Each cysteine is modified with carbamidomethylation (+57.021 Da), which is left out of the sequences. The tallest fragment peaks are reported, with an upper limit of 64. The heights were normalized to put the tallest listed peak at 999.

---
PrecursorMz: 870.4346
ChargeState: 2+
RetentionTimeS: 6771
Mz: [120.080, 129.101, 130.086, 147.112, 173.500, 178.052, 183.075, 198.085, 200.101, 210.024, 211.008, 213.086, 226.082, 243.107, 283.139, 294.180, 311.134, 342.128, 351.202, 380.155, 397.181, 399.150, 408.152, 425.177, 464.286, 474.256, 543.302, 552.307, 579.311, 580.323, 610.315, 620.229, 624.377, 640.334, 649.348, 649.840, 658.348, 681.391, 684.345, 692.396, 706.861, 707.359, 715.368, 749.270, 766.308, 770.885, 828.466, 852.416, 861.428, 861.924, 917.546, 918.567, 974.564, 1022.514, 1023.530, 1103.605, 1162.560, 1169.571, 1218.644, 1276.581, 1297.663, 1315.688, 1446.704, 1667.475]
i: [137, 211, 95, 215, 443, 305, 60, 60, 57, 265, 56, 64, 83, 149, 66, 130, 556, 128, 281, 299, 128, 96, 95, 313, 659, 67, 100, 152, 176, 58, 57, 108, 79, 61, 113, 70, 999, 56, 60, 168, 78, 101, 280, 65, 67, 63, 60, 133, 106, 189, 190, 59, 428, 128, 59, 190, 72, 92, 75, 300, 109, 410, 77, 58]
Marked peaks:
| m/z | ion |
|---|---|
| 120.080 | immonium F |
| 129.101 | y1-H2O |
| 130.086 | y1-NH3 |
| 147.112 | y1 |
| 183.075 | b2 |
| 200.101 | internal AQ |
| 213.086 | internal PD |
| 243.107 | internal QN |
| 283.139 | a3 |
| 294.180 | y2 |
| 311.134 | b3 |
| 342.128 | internal PDE |
| 351.202 | y3 |
| 397.181 | a4 |
| 399.150 | internal PDEG |
| 408.152 | b4-NH3 |
| 425.177 | b4 |
| 464.286 | y4 |
| 543.302 | y10-H2O 2+ |
| 552.307 | y10 2+ |
| 579.311 | y5 |
| 620.229 | b6-NH3 |
| 649.348 | y12-H2O 2+ |
| 649.840 | y12-NH3 2+ |
| 658.348 | y12 2+ |
| 692.396 | y6 |
| 706.861 | y13-NH3 2+ |
| 707.359 | y13-NH3 2+ isotope |
| 715.368 | y13 2+ |
| 749.270 | b7-NH3 |
| 770.885 | y14-NH3 2+ |
| 861.428 | precursor-H2O 2+ |
| 861.924 | precursor-NH3 2+ |
| 917.546 | y8 |
| 974.564 | y9 |
| 1103.605 | y10 |
| 1218.644 | y11 |
| 1276.581 | b12 |
| 1297.663 | y12-H2O |
| 1315.688 | y12 |
Leading candidate: [Gln->pyro-Glu]-QAQNPDEGPKLDLGFK, probability 99%
Theoretical neutral mass: 1738.8526 Da
Explained intensity: 74%
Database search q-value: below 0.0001
Source protein: Adaptin ear-binding coat-associated protein 2 (Necap2, Q9D1J1)
Precursor neutral mass: 1738.855 Da

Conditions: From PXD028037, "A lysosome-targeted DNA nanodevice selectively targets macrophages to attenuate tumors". Species: Mus musculus. The study asks why tumor-associated macrophages cross-present antigens poorly, linking this to hyperactive lysosomal cysteine protease activity, and tests a lysosome-targeted DNA nanodevice (E64-DNA) that inhibits these proteases in mouse tumor models. Proteomics compared whole-cell lysates of M1 and M2 bone marrow-derived macrophages and sorted M1-like and M2-like tumor-associated macrophages. Protein cleavage by trypsin. MS/MS on Orbitrap Fusion Lumos, fragmentation by HCD.